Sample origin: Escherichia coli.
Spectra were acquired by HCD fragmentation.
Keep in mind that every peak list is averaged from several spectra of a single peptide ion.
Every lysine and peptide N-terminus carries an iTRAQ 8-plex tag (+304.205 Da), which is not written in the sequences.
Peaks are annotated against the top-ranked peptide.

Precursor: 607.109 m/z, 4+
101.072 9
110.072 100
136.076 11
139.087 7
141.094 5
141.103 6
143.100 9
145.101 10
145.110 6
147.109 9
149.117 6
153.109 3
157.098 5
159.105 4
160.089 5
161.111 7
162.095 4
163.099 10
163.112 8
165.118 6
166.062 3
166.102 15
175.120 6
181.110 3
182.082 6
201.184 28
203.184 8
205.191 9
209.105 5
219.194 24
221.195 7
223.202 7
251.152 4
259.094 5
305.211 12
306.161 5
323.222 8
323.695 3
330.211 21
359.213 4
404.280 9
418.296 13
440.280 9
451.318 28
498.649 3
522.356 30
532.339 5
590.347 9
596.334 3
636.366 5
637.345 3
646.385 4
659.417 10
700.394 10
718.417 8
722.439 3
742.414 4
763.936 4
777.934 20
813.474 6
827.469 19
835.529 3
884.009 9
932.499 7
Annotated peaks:
451.318	y1 +K
522.356	y2 +A
659.417	y3 +H
330.211	y3++
498.649	y11+++
418.296	b1 +L
590.347	b3 +GD
932.499	b6 +QVD
637.345	b9++ +GQR
742.414	b11++ +PL
777.934	b12++ +A
827.469	b13++ +V
884.009	b14++ +I
700.394	b4-H2O
181.110	int(HA-CO)
209.105	int(HA)
251.152	int(IH)
101.072	immonium Q
110.072	immonium H
305.211	whole tag
ID: LGDQVDGQRPLAVIHAK, high
Calculated mass: 2424.4063 Da
Matched intensity: 50%
Species: Escherichia coli